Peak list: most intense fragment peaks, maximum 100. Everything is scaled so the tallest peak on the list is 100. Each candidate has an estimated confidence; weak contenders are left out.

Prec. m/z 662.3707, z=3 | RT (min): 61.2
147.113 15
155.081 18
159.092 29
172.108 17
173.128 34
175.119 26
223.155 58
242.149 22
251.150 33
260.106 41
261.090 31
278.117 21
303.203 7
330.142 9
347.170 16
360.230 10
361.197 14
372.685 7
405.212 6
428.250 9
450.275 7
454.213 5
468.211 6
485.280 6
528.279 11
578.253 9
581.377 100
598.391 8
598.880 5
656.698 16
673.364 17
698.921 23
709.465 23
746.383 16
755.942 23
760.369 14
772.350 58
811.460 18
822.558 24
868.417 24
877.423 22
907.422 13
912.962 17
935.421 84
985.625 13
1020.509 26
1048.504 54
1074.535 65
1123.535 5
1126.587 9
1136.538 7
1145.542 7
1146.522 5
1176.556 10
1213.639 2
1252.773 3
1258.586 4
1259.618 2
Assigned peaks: y1 (175.119), y5 (581.377), y6 (709.465), y7 (822.558), y8 (985.625), y10^2+ (598.391), y11 (1252.773), y13^2+ (698.921), y14^2+ (755.942), b3 (347.170), y15-NH3^2+ (811.460), b3-NH3 (330.142), b8-H2O (772.350), b11-H2O (1145.542), b11-NH3 (1146.522), b12-NH3 (1259.618), a2 (172.108), prec-NH3^3+ (656.698)
Putative peptide: QAFQNGSGPLYLKPLVPR (confidence 0.99)
Mods: none; Protein match: Microtubule-associated tumor suppressor 1 homolog (Mtus1, Q5HZI1); Location: 769-786; Taxon: Mus musculus

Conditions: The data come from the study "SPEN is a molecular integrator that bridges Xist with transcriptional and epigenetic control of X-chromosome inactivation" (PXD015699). The sample originates from Mus musculus. Experimental condition: material: nuclear extract; extract: GFP-trap immunoprecipitate. Digestion was done with trypsin. Instrument: Q Exactive HF-X, HCD.